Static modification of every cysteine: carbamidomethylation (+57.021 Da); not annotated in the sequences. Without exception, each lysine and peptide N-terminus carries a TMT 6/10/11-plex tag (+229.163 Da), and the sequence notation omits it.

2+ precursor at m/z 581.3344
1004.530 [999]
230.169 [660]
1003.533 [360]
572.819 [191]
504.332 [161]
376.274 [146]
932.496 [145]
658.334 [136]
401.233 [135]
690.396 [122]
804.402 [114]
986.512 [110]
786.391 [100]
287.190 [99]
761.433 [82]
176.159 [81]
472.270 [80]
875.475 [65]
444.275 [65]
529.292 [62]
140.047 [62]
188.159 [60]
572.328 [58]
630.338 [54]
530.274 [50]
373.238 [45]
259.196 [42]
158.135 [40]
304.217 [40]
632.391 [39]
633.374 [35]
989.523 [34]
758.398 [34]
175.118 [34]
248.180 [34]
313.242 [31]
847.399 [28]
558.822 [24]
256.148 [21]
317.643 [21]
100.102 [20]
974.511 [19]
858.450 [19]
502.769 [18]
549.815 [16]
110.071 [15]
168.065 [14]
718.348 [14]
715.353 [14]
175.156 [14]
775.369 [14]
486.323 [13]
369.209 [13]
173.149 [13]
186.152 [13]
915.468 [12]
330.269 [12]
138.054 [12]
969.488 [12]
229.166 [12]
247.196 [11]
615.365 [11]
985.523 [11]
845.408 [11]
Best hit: GNAGEQK
Estimated probability: 0.99
Runners-up: none found
Mods: only the fixed ones
Calculated monoisotopic mass: 1160.6555 Da
Precursor mass error: -1.1 ppm
Share of listed intensity explained: 48%
Bond coverage: 6 of 6
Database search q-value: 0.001
Precursor neutral mass: 1160.654 Da
Order taken from the database: none
Peak labels:
  376.274 y1
  504.332 y2
  633.374 y3
  690.396 y4
  761.433 y5
  875.475 y6
  287.190 b1
  401.233 b2
  472.270 b3
  529.292 b4
  658.334 b5
  786.391 b6
  486.323 y2-H2O
  615.365 y3-H2O
  858.450 y6-NH3
  259.196 a1
  373.238 a2
  444.275 a3
  630.338 a5
  758.398 a6
  572.328 p-H2O++
  572.819 p-NH3++
  230.169 intact tag

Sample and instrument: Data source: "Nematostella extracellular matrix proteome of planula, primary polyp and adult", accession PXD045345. The sample material stems from Nematostella vectensis. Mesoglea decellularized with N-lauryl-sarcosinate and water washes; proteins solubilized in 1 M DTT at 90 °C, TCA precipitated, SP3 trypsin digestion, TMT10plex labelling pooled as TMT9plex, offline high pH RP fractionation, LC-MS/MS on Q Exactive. The sample: material: decellularized mesoglea (extracellular matrix). enzyme=trypsin. MS instrument: Q Exactive.